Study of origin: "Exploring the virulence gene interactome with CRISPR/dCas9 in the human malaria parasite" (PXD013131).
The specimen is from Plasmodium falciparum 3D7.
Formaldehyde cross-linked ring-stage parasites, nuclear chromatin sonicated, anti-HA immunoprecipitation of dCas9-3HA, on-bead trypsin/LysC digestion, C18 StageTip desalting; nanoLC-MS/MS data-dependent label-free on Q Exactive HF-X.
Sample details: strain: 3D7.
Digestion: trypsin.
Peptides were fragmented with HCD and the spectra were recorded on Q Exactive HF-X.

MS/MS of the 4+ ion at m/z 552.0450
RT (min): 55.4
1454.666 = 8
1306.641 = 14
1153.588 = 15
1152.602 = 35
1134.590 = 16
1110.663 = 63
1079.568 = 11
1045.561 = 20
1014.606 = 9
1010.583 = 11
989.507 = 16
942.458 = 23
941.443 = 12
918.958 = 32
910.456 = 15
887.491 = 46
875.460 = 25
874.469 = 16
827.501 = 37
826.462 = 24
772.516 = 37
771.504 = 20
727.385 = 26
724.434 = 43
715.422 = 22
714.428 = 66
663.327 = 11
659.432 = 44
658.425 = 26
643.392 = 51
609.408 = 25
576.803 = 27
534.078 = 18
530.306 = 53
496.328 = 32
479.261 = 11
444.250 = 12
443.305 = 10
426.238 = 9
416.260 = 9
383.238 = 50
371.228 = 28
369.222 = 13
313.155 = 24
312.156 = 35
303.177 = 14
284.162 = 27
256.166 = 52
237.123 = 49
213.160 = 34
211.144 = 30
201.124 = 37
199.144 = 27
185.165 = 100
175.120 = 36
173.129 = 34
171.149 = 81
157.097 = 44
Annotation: [(383.238, "y3"), (496.328, "y4"), (609.408, "y5"), (724.434, "y6"), (887.491, "y7"), (444.250, "y7++"), (1045.561, "y9"), (1306.641, "y11"), (875.460, "y15++"), (918.958, "y16++"), (157.097, "b2"), (256.166, "b3"), (910.456, "y16-NH3++"), (479.261, "internal DIIH")]
Match: VGVISSIDKNM(ox)GTYDIIHVK
Reliability: 0.99
Mods: oxidation on M11
Elemental formula: C97H161N25O31S
Matched intensity: 25%
Backbone bonds with an ion: 11 of 19
Protein's organism: Plasmodium falciparum
Order taken from the database: V1-G2, S6-K9, N10-M11, G12-T13, H18-K20